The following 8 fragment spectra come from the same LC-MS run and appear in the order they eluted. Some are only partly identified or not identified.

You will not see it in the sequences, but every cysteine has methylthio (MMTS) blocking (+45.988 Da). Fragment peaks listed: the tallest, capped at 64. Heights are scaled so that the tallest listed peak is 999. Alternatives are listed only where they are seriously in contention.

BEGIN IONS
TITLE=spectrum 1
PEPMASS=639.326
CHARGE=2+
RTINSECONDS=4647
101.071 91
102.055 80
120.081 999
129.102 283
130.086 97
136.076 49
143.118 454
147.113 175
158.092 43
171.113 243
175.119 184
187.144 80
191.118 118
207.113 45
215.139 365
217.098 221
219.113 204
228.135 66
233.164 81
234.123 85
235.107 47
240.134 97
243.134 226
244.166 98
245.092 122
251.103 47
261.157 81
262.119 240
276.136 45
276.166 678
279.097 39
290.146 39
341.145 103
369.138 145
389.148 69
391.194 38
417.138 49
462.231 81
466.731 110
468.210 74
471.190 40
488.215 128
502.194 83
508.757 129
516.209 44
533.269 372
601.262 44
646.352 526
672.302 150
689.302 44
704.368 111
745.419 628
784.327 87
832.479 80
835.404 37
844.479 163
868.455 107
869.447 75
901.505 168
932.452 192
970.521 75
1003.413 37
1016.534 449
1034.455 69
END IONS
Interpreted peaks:
143.118  a2
129.102  y1-H2O
171.113  b2
932.452  y8
147.113  y1
704.368  y6
466.731  y8(2+)
868.455  y8-CH4SO
244.166  y2
130.086  y1-NH3
240.134  b3-H2O
102.055  imm E
835.404  y7
Sequence: GISSPMLM(ox)EAPK at M+1
Posterior probability: 55%
Lower-ranked matches: something else - 45%
Precursor neutral mass: 1276.637 Da (M+1 peak)

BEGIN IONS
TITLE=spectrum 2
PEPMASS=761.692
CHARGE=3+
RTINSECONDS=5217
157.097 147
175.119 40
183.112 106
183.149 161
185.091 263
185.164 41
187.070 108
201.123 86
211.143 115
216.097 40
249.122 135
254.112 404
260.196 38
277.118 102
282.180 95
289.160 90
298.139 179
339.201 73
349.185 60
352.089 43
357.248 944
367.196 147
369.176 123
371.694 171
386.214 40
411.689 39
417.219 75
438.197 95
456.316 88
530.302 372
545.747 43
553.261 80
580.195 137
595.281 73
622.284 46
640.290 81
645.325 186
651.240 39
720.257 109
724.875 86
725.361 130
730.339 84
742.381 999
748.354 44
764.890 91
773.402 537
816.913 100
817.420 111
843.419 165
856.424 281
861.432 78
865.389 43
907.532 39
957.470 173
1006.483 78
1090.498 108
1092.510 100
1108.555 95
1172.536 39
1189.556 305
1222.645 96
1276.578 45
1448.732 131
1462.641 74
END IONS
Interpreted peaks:
357.248  y3
773.402  y14(2+)
254.112  b3-H3PO4
185.091  b2
183.149  internal PI-CO
157.097  a2
367.196  b4-H3PO4
580.195  b5
1448.732  y13
211.143  internal PI
817.420  y15(2+) iso1
720.257  b7-H2O
187.070  internal DA
816.913  y15(2+)
1222.645  y11
438.197  internal PPEN
764.890  y14-NH3(2+)
456.316  y4
724.875  y13(2+)
640.290  b7-H3PO4
553.261  b6-H3PO4
352.089  b3
865.389  b17-H3PO4(2+)
907.532  y8
651.240  b6
260.196  y2
Sequence: SPS(ph)IDASPPENNSSHNIVPIK
Posterior probability: 65%
Lower-ranked matches: S(ph)PSIDASPPENNSSHNIVPIK - 35%
The doubt is over which residue is modified.
Precursor neutral mass: 2282.054 Da

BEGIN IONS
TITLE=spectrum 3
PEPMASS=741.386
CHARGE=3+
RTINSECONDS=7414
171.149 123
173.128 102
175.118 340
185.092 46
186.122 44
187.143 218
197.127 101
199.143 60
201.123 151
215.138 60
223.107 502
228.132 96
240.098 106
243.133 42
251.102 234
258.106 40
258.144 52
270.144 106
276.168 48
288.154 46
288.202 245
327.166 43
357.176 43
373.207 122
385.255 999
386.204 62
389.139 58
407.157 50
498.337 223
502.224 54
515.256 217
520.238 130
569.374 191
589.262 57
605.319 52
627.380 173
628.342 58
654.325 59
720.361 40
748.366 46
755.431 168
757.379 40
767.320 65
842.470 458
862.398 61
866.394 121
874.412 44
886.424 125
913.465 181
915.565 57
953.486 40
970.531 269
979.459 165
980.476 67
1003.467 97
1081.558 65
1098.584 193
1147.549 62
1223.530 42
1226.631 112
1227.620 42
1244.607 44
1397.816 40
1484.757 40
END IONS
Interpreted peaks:
385.255  y3
223.107  a2
842.470  y7
175.118  y1
970.531  y8
288.202  y2
251.102  b2
498.337  y4
1098.584  y9
627.380  y5
755.431  y6
201.123  internal SL
520.238  b5-H2O
240.098  internal QE-H2O
270.144  internal SSL-H2O
173.128  internal SL-CO
1081.558  y9-NH3
386.204  internal SGIQ
215.138  internal EI-CO
258.144  internal ISG
407.157  b4-H2O
288.154  internal SSL
243.133  internal EI
720.361  b7-H2O
258.106  internal QE
Sequence: SYSSLSISGIQQQSQEIPLR at M+1
Posterior probability: 98%
Lower-ranked matches: none
From protein: Oxysterol-binding protein homolog 3 (OSH3, P38713)
Precursor neutral mass: 2221.136 Da (M+1 peak)

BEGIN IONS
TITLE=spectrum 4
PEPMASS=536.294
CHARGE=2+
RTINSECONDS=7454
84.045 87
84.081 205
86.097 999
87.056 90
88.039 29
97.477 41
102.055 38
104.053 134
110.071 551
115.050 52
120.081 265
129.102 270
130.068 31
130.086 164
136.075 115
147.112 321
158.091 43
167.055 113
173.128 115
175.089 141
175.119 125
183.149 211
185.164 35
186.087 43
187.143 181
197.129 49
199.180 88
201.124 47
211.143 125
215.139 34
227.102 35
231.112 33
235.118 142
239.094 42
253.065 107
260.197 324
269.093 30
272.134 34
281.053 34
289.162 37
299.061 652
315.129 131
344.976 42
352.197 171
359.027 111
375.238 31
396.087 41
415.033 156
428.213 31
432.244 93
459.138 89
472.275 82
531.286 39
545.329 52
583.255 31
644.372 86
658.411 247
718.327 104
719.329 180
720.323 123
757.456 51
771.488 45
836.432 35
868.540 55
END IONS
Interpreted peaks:
86.097  imm L/I
315.129  b3
175.119  y1
87.056  a1
84.045  imm E-H2O
644.372  y5
115.050  b1
757.456  y6
158.091  a2
186.087  b2
531.286  y4
102.055  imm E
289.162  y2
272.134  y2-NH3
428.213  b4
Sequence: (carb)-AAEILLENR
Posterior probability: 75%
Lower-ranked matches: something else - 25%
Precursor neutral mass: 1070.573 Da

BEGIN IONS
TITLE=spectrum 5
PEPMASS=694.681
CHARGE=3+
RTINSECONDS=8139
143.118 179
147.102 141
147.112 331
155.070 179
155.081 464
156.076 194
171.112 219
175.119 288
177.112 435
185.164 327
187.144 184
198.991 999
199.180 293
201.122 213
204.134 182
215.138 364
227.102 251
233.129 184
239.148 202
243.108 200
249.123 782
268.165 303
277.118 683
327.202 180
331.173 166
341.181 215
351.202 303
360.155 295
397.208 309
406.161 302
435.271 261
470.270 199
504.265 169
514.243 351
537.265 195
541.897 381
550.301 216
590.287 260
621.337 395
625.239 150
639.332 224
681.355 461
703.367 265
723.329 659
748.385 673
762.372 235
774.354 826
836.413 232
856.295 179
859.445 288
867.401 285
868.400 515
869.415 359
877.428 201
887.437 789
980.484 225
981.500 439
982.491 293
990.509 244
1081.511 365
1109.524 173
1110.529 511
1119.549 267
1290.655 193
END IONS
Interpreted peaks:
774.354  b7
887.437  b8
723.329  y7
1081.511  y11
514.243  b5
147.112  y1
351.202  y3
859.445  a8
836.413  y8
537.265  y5
1290.655  y13-NH3
204.134  y2
Sequence: HATFGPYIIGSTLGEGEFGK at M+1
Posterior probability: 99%
Lower-ranked matches: none
From protein: Serine/threonine-protein kinase KIN4 (KIN4, Q01919)
Precursor neutral mass: 2081.021 Da (M+1 peak)

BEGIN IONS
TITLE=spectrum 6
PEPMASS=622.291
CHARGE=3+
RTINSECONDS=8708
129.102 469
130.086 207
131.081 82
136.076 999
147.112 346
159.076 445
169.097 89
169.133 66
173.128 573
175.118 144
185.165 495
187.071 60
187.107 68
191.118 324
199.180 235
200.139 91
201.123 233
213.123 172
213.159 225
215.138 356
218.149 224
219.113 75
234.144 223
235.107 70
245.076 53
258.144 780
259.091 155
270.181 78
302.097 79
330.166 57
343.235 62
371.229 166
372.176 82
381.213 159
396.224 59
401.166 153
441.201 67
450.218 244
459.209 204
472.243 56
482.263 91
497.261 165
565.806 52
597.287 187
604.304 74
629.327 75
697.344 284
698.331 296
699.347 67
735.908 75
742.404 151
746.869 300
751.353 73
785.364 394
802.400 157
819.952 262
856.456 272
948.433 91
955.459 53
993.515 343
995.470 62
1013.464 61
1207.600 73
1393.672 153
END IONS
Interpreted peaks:
136.076  imm Y
173.128  a2
129.102  y1-H2O
785.364  y7
147.112  y1
698.331  y6
450.218  y4
201.123  b2
234.144  y2
130.086  y1-NH3
459.209  b4
597.287  y5
948.433  y8
372.176  internal LEE
441.201  b4-H2O
330.166  b3
Sequence: SLEEIVDEYSTFSESK at M+2
Posterior probability: 99%
Lower-ranked matches: none
From protein: NADP-specific glutamate dehydrogenase 2 (GDH3, P39708)
Precursor neutral mass: 1863.851 Da (M+2 peak)

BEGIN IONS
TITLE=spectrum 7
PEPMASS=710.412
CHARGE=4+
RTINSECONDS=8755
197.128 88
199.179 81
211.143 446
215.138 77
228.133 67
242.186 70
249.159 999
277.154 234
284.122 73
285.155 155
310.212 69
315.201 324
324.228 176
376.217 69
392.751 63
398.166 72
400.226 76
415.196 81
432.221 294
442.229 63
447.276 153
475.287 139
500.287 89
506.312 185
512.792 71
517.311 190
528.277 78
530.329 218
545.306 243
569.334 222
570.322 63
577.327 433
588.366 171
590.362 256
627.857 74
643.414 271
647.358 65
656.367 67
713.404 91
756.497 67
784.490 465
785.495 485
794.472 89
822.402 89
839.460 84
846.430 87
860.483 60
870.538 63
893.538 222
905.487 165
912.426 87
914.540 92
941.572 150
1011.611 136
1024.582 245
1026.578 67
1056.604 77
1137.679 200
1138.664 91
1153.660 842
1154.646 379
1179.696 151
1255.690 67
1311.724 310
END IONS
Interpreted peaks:
249.159  a2
1153.660  y11
211.143  internal PL
577.327  y11(2+)
1154.646  b22(2+)
315.201  y3
1311.724  y13
643.414  y6
277.154  b2
530.329  y5
324.228  internal PLI
941.572  y9
1056.604  y10
627.857  y12(2+)
284.122  internal PDA
398.166  internal PDAN
242.186  internal IK
228.133  internal NL
656.367  y13(2+)
756.497  y7
647.358  y13-H2O(2+)
442.229  internal PGSTV
870.538  y8
Sequence: IYPLIKPGSTVMLLGTPDANLISKPAK at M+1
Posterior probability: 90%
Lower-ranked matches: none
From protein: Ubiquitin carboxyl-terminal hydrolase 6 (UBP6, P43593)
Precursor neutral mass: 2837.619 Da (M+1 peak)

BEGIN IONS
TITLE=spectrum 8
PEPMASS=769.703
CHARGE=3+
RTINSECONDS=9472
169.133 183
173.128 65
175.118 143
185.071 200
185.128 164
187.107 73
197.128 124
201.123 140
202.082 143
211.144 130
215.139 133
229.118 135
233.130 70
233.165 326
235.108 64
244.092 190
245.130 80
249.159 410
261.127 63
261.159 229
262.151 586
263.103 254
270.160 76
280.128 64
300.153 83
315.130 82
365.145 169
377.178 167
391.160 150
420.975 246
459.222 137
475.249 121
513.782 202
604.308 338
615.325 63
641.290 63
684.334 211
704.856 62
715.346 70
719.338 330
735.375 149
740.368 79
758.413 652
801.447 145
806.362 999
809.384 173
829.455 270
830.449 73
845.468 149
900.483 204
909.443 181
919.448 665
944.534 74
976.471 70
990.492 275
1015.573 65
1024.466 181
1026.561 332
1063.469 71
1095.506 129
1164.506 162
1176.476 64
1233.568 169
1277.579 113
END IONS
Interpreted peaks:
806.362  y7
919.448  y8
262.151  y2
249.159  a2
604.308  y5
719.338  y6
990.492  y9
909.443  b8-NH3
809.384  b7-H2O
1233.568  y11
365.145  internal SNY
377.178  y3
391.160  internal FDQ
175.118  y1
315.130  internal DQA
740.368  b6
641.290  b5
Sequence: YISNYVSVFDQALSDNIDSR at M+1
Posterior probability: 99%
Lower-ranked matches: none
From protein: Guanine nucleotide-binding protein subunit beta 1 (GPB1, Q08886)
Precursor neutral mass: 2306.087 Da (M+1 peak)

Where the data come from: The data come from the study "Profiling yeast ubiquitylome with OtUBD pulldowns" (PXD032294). The sample material stems from Saccharomyces cerevisiae. The sample: material: whole cell lysate, affinity pulldown eluate; medium: YPD; time: mid-exponential phase. Proteolytic enzyme: trypsin. Tandem mass spectra were obtained on Q Exactive.